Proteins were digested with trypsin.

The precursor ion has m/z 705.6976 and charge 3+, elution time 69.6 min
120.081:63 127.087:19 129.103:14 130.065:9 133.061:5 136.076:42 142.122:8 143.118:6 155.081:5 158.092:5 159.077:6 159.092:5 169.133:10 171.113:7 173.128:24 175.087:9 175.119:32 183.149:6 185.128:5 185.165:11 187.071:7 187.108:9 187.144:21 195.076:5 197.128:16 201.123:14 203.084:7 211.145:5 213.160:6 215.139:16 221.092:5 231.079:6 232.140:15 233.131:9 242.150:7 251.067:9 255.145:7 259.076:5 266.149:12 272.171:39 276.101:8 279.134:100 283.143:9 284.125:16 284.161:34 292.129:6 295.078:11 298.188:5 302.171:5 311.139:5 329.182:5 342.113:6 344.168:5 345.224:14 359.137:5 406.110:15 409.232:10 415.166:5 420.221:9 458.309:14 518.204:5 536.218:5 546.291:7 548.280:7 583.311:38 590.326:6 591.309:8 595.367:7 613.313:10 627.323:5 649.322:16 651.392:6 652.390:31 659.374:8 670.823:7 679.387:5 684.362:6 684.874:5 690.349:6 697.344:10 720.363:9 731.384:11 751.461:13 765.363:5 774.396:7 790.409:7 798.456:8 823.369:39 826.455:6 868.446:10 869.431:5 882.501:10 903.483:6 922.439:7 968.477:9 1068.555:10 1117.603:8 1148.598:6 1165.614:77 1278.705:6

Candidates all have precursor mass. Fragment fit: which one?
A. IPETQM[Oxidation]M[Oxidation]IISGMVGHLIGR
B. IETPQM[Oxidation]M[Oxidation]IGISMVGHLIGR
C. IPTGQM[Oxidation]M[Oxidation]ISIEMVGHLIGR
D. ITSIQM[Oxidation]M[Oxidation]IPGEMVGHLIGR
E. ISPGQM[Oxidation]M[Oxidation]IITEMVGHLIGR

Candidate D: ITSIQM[Oxidation]M[Oxidation]IPGEMVGHLIGR.

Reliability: 0.99
Labelled peaks: {"158.092": "y1-NH3", "175.119": "y1", "187.144": "a2", "197.128": "b2-H2O", "215.139": "b2", "232.140": "y2", "284.125": "int PGE", "284.161": "b3-H2O", "298.188": "y5++", "302.171": "b3", "329.182": "int SIQ", "345.224": "y3", "415.166": "int PGEM", "458.309": "y4", "536.218": "int IQM[Oxidation]M[Oxidation]", "583.311": "y11++", "595.367": "y5", "652.390": "y6", "684.362": "p-CH4SO+++", "690.349": "b6", "751.461": "y7", "882.501": "y8", "1068.555": "y10", "1148.598": "y11-NH3", "1165.614": "y11", "1278.705": "y12"}